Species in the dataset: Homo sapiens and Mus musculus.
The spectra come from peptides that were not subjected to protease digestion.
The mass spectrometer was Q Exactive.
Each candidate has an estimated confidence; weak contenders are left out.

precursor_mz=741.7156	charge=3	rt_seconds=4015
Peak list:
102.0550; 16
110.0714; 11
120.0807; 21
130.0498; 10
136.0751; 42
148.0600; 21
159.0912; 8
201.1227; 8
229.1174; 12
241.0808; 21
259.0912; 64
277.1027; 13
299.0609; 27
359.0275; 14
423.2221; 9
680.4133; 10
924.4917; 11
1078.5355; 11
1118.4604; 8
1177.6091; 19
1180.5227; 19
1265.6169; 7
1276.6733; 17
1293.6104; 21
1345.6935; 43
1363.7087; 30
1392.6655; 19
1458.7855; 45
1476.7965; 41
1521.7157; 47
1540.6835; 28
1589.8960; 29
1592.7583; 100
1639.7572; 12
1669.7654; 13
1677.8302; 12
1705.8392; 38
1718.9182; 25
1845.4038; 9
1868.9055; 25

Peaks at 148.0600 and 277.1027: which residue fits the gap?
For a gap of 129.0427, the match is glutamate (E), with residue mass 129.0426.

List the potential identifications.
STKLHLPADDVVSIIEEVEE
Confidence: 0.99
Runners-up: -

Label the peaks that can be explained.
148.0600 y1
277.1027 y2
159.0912 b3 2+
680.4133 b6
1078.5355 b10
1177.6091 b11
1276.6733 b12
1363.7087 b13
1476.7965 b14
1589.8960 b15
1718.9182 b16
924.4917 b17 2+
130.0498 y1-H2O
259.0912 y2-H2O
1345.6935 b13-H2O
1458.7855 b14-H2O
201.1227 int(SI)
229.1174 int(EV)
102.0550 Imm-E
110.0714 Imm-H